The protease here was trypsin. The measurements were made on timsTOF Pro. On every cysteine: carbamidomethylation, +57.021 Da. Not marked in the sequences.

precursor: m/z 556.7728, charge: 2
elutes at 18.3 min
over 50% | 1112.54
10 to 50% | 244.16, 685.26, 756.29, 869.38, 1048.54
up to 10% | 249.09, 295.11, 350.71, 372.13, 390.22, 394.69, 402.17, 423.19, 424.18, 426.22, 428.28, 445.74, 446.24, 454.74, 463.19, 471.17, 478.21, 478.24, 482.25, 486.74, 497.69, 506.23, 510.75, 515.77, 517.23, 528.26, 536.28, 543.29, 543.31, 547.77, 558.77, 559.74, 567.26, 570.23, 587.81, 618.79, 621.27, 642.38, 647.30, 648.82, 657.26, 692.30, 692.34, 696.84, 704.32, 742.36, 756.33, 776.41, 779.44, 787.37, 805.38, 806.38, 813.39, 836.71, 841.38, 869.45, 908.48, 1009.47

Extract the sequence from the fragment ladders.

Neutral mass 1111.531 Da (precursor m/z 556.7728, 2+).

y series from the C-terminal end, starting value H2O + H+ (19.018):
y2 244.16: +225.14 = a gap that may be K + P (this step gives no order)
y4 428.28: +184.12 = a gap that may be A + L/I (this step gives no order)
y5 543.31: +115.03 = D
y6 642.38: +99.07 = V
y7 779.44: +137.06 = H
y8 908.48: +129.04 = E
Step from the final y ion to the whole peptide (MH+): 204.06 = a gap that may be G + M(+15.99) (this step gives no order)

b-ion series, N-terminus onward, starting at 1.007 (a proton):
b? 471.17: +470.16 = a stretch of undetermined residues
b? 570.23: +99.06 = V
b? 685.26: +115.03 = D
b? 756.29: +71.03 = A
b? 869.38: +113.09 = L/I
The whole peptide (MH+ - H2O) lies 225.15 above the last b ion, matching a gap that may be K + P (this step gives no order)

These steps get as far as (204.06 Da)EHVDAL(225.14 Da), leaving the gaps open. I and L are not distinguished.

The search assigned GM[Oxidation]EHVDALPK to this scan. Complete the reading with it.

204.06: GM[Oxidation], 204.057 by calculation
225.14: PK, 225.148 by calculation
Peptide mass: 1111.533 Da (calculated).

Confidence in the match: firm
Matched peaks:
1112.54,precursor
869.38,b8
244.16,y2
756.29,b7
685.26,b6
779.44,y7
428.28,y4
642.38,y6
841.38,a8
692.30,b7-CH4SO
454.74,y8²⁺
570.23,b5
908.48,y8
805.38,b8-CH4SO
543.31,y5
471.17,b4
506.23,b5-CH4SO
547.77,precursor-H2O²⁺
657.26,a6
390.22,y7²⁺
445.74,y8-H2O²⁺
528.26,y9²⁺
423.19,int(HVDA)